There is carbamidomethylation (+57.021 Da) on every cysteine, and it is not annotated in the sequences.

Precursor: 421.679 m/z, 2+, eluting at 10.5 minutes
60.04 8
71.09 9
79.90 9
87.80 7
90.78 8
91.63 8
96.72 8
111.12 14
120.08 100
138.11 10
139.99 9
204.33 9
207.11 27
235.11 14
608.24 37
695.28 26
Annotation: 60.04 immonium S, 120.08 immonium F, 207.11 a_2, 235.11 b_2, 608.24 y_5, 695.28 y_6
Interpretation: FSSADCR
Match confidence: 0.35
Precursor neutral mass: 841.343 Da

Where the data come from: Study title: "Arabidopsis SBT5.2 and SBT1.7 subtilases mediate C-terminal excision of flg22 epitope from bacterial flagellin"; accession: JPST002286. Digest: trypsin. Run on Q Exactive, fragmented with HCD.